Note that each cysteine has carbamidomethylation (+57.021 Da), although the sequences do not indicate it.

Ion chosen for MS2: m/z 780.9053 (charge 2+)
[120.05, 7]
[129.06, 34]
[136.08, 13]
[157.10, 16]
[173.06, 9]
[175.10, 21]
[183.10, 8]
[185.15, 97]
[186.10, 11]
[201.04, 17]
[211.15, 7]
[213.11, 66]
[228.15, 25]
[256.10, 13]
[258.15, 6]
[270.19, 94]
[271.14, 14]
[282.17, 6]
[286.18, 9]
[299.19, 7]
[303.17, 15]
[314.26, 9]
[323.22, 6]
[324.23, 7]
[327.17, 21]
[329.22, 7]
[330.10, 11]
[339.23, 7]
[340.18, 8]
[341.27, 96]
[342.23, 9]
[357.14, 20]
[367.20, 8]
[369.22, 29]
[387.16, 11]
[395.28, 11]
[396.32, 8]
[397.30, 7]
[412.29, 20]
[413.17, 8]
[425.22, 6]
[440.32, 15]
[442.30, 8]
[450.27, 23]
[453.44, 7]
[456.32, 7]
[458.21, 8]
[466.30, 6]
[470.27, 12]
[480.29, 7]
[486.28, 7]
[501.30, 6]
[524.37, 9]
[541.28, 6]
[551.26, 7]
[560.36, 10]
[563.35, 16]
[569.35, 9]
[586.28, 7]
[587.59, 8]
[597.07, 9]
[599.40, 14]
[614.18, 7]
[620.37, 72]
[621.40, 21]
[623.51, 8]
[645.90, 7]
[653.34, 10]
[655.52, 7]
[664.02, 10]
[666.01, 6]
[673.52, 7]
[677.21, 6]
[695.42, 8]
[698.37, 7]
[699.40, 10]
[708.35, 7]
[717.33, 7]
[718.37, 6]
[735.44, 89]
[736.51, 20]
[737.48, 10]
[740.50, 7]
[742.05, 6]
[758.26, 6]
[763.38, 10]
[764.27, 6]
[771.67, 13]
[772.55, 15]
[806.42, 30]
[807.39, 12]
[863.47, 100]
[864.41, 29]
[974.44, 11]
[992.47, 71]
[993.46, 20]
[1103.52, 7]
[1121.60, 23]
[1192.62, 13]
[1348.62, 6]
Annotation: 863.47 y8+; 185.15 a2+; 341.27 a4+; 270.19 b3+; 735.44 y6+; 620.37 y5+; 992.47 y9+; 213.11 b2+; 806.42 y7+; 864.41 y8+ isotope; 369.22 b4+; 450.27 y3+; 1121.60 y10+; 621.40 y5+ isotope; 175.10 y1+; 736.51 y6+ isotope; 412.29 a5+; 993.46 y9+ isotope; 157.10 y1-H2O+; 563.35 y4+; 303.17 y2+; 440.32 b5+; 1192.62 y11+; 807.39 y7+ isotope; 974.44 y9-H2O+; 597.07 y11++; 569.35 b6+; 286.18 y2-NH3+; 1103.52 y10-H2O+; 717.33 y6-H2O+; 551.26 b6-H2O+; 698.37 b7+; 120.05 immonium F; 1348.62 y13+; 541.28 a6+
Plausible peptides:
1. LVGVAEEGAN[Deamidated]GLFQR (confident)
Modifications: deamidation on N10
Elemental formula: C68H109N19O23
Calculated monoisotopic mass: 1559.7944 Da
Error: +1.1 ppm
Matched intensity: 64%
Bond coverage: 13 of 14
Source protein: Homoserine dehydrogenase (N4G62_08580, A0ABU5LQ63)
Protein positions: 250-264

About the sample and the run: Species in the dataset: Rhizobium sp. Leaf68 and Sphingomonas sp. Leaf257. Proteins were proteolysed with trypsin. How were the spectra acquired? On Orbitrap Fusion, using HCD. Fragment masses are of low resolution, good to about 0.5 m/z.